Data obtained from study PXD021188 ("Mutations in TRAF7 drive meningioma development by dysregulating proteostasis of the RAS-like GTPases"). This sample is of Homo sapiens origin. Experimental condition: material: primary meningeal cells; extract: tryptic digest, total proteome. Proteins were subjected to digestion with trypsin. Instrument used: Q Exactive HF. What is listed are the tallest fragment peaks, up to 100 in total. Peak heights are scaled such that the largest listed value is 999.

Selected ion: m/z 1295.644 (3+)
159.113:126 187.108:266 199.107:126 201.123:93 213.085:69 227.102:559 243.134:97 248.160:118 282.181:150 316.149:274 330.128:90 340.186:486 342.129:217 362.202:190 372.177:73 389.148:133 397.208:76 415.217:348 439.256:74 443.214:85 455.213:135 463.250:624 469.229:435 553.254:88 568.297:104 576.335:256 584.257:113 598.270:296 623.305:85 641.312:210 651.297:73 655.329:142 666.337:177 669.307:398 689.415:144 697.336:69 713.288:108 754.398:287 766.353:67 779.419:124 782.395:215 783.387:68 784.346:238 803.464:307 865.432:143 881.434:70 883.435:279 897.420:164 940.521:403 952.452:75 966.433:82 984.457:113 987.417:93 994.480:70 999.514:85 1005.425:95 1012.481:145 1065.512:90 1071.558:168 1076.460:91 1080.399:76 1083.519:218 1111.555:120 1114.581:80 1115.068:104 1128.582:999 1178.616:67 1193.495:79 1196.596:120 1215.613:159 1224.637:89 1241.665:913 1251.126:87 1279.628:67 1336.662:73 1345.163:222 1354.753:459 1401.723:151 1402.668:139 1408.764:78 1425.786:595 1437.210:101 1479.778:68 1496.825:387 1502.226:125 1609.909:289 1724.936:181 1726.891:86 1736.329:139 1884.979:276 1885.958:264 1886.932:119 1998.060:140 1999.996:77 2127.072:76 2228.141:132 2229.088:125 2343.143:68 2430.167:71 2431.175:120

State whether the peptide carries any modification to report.
Reportable modification: yes; carbamidomethylation on C20.

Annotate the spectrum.
y2 at 248.160 | y3 at 362.202 | y4 at 463.250 | y5 at 576.335 | y6 at 689.415 | y7 at 803.464 | y8 at 940.521 | y9 at 1071.558 | y10 at 1128.582 | y11 at 1241.665 | y12 at 1354.753 | y13 at 1425.786 | y14 at 1496.825 | y15 at 1609.909 | y16 at 1724.936 | y17 at 1884.979 | y18 at 1998.060 | y18++ at 999.514 | y19 at 2127.072 | y20 at 2228.141 | y20++ at 1114.581 | y21 at 2343.143 | y22 at 2430.167 | y22++ at 1215.613 | y23++ at 1251.126 | y25++ at 1345.163 | y27++ at 1437.210 | b2 at 187.108 | b4 at 415.217 | b6 at 641.312 | b7 at 754.398 | b8 at 883.435 | b9 at 1012.481 | b10 at 1083.519 | b11 at 1196.596 | y10-NH3 at 1111.555 | y11-NH3 at 1224.637 | y13-NH3 at 1408.764 | y14-NH3 at 1479.778 | y25-NH3++ at 1336.662 | b3-H2O at 282.181 | b4-H2O at 397.208 | b6-H2O at 623.305 | b8-H2O at 865.432 | b9-H2O at 994.480 | b10-H2O at 1065.512 | b12-H2O at 1279.628 | a2 at 159.113 | int PE-CO at 199.107 | int SL at 201.123 | int DP at 213.085 | int PE at 227.102 | int EL at 243.134 | int SLD at 316.149 | int EEA at 330.128 | int PEL at 340.186 | int DPE at 342.129 | int ELE at 372.177 | int LC(+57.02)D at 389.148 | int LEEA at 443.214 | int LDPE at 455.213 | int PELE at 469.229 | int PELEE at 598.270 | int PELEEA at 669.307 | y22 isotope at 2431.175

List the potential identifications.
VSLDPELEEALTSASDTELC(+57.02)DLAAILGMHNLITNTK (high, 99%)

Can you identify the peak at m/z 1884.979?
The annotation at m/z 1884.979 is y17, which stands for the last 17 residues (CDLAAILGMHNLITNTK), charge 1+.

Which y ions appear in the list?
y2, y3, y4, y5, y6, y7, y8, y9, y10, y11, y12, y13, y14, y15, y16, y17, y18, y19, y20, y21, y22, y23, y25 and y27.

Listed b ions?
b2, b4, b6, b7, b8, b9, b10 and b11.

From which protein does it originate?
Tropomodulin-3 (TMOD3, Q9NYL9), residues 113 to 148.